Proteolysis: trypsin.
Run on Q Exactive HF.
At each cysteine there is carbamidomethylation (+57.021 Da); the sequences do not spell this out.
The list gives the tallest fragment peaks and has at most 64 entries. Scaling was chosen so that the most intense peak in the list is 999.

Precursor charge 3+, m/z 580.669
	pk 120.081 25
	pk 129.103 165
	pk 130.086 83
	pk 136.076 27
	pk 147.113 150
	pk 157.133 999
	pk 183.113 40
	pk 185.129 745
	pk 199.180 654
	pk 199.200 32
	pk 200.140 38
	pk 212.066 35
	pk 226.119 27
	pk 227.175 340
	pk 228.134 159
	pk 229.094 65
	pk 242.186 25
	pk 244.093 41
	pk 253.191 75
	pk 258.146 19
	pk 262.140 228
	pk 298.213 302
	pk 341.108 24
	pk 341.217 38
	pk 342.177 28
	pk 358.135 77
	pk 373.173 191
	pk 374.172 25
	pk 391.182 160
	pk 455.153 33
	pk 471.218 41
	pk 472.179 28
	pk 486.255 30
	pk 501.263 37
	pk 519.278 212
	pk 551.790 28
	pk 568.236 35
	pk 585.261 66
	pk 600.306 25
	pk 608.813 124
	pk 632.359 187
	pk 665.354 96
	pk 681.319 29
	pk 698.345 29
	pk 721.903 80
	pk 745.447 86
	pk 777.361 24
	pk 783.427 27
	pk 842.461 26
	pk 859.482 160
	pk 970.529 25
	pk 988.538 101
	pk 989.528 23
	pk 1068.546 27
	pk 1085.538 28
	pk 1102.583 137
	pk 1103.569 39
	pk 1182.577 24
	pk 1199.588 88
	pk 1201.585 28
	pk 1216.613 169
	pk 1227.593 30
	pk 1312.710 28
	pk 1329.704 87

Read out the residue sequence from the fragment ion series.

Precursor m/z 580.669 at 3+ works out to 1738.985 Da neutral mass.

y series, read from the C-terminus, starting from water plus a proton (19.018):
y1 147.113: +128.095 = K
y2 262.140: +115.027 = D
y3 391.182: +129.042 = E
y4 519.278: +128.096 = K
y5 632.359: +113.081 = L/I
y6 745.447: +113.088 = L/I
y7 859.482: +114.035 = N
y8 988.538: +129.056 = E
y9 1102.583: +114.045 = N
y10 1216.613: +114.030 = N
y11 1329.704: +113.091 = L/I
Remaining mass between the last y ion and MH+: 410.29 = residues left unassigned

b ladder, read from the N-terminal end, beginning with a proton (1.007):
b2 185.129: +184.122 = a gap that may be A + L/I (this step gives no order)
b3 298.213: +113.084 = L/I

The complement of y 1329.704 lies 113.08 from b 298.213: L/I

Combined: <184.122>LLLNNENLLKEDK. These steps give only the mass of each gap. I and L are not distinguished.

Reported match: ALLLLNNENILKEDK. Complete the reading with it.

Gap 184.122 -> AL (184.121)
Its calculated mass is 1738.983 Da, and the precursor gives 1738.985.

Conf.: 99%
Annotated peaks: 129.103 -> y1-H2O | 130.086 -> y1-NH3 | 147.113 -> y1 | 157.133 -> a2 | 185.129 -> b2 | 199.180 -> int LL-CO | 200.140 -> int LN-CO | 227.175 -> int LL | 228.134 -> int LN | 229.094 -> int NN | 242.186 -> int LK | 244.093 -> int NE | 258.146 -> int KE | 262.140 -> y2 | 298.213 -> b3 | 341.217 -> int LLN | 342.177 -> int LNN | 358.135 -> int NNE | 373.173 -> y3-H2O | 391.182 -> y3 | 471.218 -> int LNNE | 472.179 -> int NNEN | 486.255 -> y8-NH3 2+ | 501.263 -> y4-H2O | 519.278 -> y4 | 551.790 -> y9 2+ | 608.813 -> y10 2+ | 632.359 -> y5 | 665.354 -> y11 2+ | 721.903 -> y12 2+ | 745.447 -> y6 | 842.461 -> y7-NH3 | 859.482 -> y7 | 970.529 -> y8-H2O | 988.538 -> y8 | 1085.538 -> y9-NH3 | 1102.583 -> y9 | 1199.588 -> y10-NH3 | 1216.613 -> y10 | 1329.704 -> y11